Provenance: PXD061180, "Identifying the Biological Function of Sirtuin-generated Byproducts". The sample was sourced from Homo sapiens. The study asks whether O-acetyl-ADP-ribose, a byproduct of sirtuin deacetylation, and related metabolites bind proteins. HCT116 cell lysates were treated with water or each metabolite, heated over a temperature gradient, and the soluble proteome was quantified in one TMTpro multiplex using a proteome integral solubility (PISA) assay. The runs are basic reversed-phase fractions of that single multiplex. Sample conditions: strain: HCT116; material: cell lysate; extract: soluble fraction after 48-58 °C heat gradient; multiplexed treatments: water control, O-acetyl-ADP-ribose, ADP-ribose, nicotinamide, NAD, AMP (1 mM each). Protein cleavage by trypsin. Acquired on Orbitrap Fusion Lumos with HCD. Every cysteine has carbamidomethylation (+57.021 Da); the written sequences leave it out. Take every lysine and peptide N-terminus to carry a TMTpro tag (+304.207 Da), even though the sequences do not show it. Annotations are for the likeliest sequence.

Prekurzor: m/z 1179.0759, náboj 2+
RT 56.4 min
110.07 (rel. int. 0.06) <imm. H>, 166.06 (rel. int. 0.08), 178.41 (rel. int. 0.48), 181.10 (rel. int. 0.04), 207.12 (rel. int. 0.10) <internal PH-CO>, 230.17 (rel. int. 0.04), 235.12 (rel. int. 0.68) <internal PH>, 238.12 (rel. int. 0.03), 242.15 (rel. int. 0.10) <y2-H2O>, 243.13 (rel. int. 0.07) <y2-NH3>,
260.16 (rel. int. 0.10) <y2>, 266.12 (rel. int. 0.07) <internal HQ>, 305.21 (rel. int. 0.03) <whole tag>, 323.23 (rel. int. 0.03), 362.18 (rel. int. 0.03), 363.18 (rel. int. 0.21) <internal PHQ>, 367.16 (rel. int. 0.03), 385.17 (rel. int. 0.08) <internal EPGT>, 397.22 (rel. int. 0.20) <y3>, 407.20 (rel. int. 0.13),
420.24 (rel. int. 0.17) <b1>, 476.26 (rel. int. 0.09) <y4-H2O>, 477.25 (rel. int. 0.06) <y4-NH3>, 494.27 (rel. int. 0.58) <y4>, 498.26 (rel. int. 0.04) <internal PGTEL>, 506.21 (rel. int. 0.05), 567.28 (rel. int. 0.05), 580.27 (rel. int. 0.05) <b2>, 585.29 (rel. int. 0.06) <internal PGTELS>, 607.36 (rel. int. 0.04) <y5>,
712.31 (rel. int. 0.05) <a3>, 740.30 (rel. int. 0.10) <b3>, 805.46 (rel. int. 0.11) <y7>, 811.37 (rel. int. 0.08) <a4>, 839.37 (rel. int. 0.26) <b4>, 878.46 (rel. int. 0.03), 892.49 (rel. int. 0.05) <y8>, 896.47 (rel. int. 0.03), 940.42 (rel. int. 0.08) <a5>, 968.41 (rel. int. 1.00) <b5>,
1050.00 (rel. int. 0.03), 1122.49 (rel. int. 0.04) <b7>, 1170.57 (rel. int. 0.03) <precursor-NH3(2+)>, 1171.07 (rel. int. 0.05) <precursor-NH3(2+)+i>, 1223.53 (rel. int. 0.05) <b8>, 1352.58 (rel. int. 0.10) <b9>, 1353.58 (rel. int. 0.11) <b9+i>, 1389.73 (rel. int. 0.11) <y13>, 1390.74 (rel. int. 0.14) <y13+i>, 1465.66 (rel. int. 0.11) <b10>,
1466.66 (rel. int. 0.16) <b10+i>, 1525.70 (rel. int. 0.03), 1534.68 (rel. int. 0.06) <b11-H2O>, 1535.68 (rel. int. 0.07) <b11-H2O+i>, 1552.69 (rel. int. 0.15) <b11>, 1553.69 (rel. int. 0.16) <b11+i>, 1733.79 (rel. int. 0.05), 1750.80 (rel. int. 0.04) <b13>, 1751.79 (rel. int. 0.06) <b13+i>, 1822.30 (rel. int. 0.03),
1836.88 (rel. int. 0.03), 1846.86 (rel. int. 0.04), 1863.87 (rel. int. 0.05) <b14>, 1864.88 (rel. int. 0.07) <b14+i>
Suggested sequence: DCCVEPGTELSPTLPHQL
ID confidence: 0.99
Modified residues: only the fixed ones
Chemical formula: C94[13C]7H162N24[15N]2O34S2
Calculated monoisotopic mass: 2356.1364 Da
Error: +0.4 ppm
Bonds covered: 14 of 17
From protein: Calcium/calmodulin-dependent protein kinase type 1 (CAMK1, Q14012)
Organism: Homo sapiens
Observed mass: 2356.137 Da
Residues whose order the peaks leave open: P6-G7, P12-T13, Q17-L18